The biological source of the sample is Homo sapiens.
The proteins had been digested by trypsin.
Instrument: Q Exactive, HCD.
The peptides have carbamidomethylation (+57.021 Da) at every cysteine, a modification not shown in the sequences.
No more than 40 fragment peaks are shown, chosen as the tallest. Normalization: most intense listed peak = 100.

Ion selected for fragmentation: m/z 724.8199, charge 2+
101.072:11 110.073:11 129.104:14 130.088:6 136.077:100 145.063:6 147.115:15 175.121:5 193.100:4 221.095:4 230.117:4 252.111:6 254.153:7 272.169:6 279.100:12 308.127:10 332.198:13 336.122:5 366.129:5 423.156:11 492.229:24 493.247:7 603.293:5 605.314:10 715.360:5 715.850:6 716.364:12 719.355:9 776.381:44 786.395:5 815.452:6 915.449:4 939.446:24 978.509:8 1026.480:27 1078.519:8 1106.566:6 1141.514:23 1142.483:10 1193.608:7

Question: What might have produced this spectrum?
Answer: SGYDSYGNICGQK - 99%

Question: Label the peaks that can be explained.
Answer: 136.077 Y immonium, 776.381 y7, 1026.480 y9, 492.229 y4, 939.446 y8, 1141.514 y10, 147.115 y1, 129.104 y1-H2O, 332.198 y3, 279.100 YD internal, 423.156 b4, 101.072 Q immonium, 308.127 b3, 605.314 y5, 719.355 y6, 130.088 y1-NH3, 145.063 b2, 336.122 GYD internal, 221.095 GY internal, 193.100 GY-CO internal

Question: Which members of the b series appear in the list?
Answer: b2, b3 and b4.

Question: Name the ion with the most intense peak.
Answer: At m/z 136.077 the ion is Y immonium, which denotes the immonium ion of tyrosine.